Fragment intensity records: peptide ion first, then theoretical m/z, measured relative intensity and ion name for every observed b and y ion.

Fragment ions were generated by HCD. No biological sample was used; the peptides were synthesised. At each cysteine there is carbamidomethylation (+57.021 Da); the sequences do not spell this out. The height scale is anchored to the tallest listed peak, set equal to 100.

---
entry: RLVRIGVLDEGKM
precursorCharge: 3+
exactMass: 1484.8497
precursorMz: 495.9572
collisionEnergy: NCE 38
mass: [150.058,263.185,270.192,278.153,319.727,335.175,348.237,369.261,397.772,454.314,464.217,511.827,525.362,576.348,604.859,668.907,692.328,794.536,907.620]
intensity: [11,3,1,4,1,2,2,1,4,5,1,100,1,27,30,10,1,1,1]
ann: ["y1","b4++","b2","y2","b5++","y3","b6++","b3","b7++","b8++","y4","b9++","b4","b10++","b11++","b12++","y6","b7","b8"]

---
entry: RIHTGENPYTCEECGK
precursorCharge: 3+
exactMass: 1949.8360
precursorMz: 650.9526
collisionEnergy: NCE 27
mass: [147.113,204.134,283.164,347.685,364.165,391.644,404.707,407.251,442.168,453.233,493.208,508.299,534.765,572.226,585.289,622.250,629.247,694.363,729.825,782.281,794.346,808.406,883.328,902.872,1046.392,1068.522,1143.445,1257.487]
intensity: [7,9,6,15,19,4,96,11,5,54,6,3,18,71,10,10,12,16,4,42,6,82,100,2,22,5,39,4]
ann: ["y1","y2","b5++","b6++","y3","y6++","b7++","b3","y7++","b8++","y4","b4","b9++","y9++","b10++","y5","y10++","b6","b12++","y6","b13++","b7","y7","b15++","y8","b9","y9","y10"]

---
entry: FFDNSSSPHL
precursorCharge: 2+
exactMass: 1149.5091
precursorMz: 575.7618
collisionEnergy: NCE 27
mass: [132.102,269.161,295.144,366.214,410.171,453.246,502.228,510.215,524.214,540.278,611.246,627.310,741.353,856.380,1003.448]
intensity: [1,10,24,30,12,8,5,1,3,15,3,19,25,100,22]
ann: ["y1","y2","b2","y3","b3","y4","y9++","b9++","b4","y5","b5","y6","y7","y8","y9"]

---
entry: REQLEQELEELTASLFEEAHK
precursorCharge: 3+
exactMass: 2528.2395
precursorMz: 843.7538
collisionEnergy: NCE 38
mass: [147.113,284.172,328.672,355.209,392.701,414.210,457.222,484.251,513.764,527.294,578.286,613.294,656.336,760.362,784.395,785.391,873.446,885.449,913.437,960.479,1026.521,1031.516,1132.563,1155.564,1284.607]
intensity: [10,36,6,21,7,9,25,17,9,25,7,17,47,38,32,15,12,16,100,38,32,34,33,30,48]
ann: ["y1","y2","b5++","y3","b6++","b3","b7++","y4","b8++","b4","b9++","y5","b5","y6","b6","b13++","y7","b15++","b7","y8","b8","y9","y10","b9","b10"]

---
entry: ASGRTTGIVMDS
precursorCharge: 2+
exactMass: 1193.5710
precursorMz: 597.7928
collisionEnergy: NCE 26
mass: [106.050,159.076,221.077,352.117,372.199,372.704,422.238,473.247,487.758,545.271,574.294,631.316,744.400,843.468,974.509,1036.509]
intensity: [5,4,50,32,1,11,27,2,6,17,6,5,71,100,37,2]
ann: ["y1","b2","y2","y3","b4","b8++","b9++","b5","b10++","b11++","b6","b7","b8","b9","b10","y10"]

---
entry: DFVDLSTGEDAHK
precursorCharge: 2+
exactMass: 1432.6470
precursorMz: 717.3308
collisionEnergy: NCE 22
mass: [147.113,263.103,284.172,355.209,362.171,470.236,477.198,479.235,536.749,586.283,590.282,599.278,656.300,659.817,677.314,757.348,778.362,835.383,844.380,957.464,964.426,1072.491,1079.453,1150.490,1171.559,1287.549]
intensity: [11,89,9,8,32,9,52,6,20,65,35,6,34,16,15,43,2,1,100,29,2,64,3,2,15,7]
ann: ["y1","b2","y2","y3","b3","y4","b4","y9++","y10++","y11++","b5","y5","y6","y12++","b6","y7","b7","b8","y8","y9","b9","y10","b10","b11","y11","b12"]

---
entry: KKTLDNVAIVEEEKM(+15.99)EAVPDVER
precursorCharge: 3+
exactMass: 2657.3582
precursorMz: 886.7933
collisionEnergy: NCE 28
mass: [129.102,175.119,257.197,304.162,358.245,403.230,435.756,471.329,531.250,586.356,595.298,606.353,615.310,659.819,670.875,714.378,724.340,735.396,785.415,788.862,799.443,838.396,872.961,894.938,914.458,930.456,937.482,973.001,983.588,1022.535,1037.012,1061.493,1082.657,1094.526,1128.575,1151.068,1189.588,1201.591,1211.699,1340.742]
intensity: [52,17,29,5,5,33,3,4,3,16,19,4,100,7,5,23,6,6,29,7,23,14,7,5,27,13,10,10,15,21,10,29,10,12,8,6,5,20,7,5]
ann: ["b2++","y1","b2","y2","b3","y3","b8++","b4","y9++","b5","y10++","b11++","y5","y11++","b12++","y6","y12++","b13++","y7","y13++","b14++","y14++","b15++","y15++","y8","y16++","b16++","b17++","b9","b18++","y18++","y9","b10","y19++","b20++","y20++","y10","y21++","b11","b12"]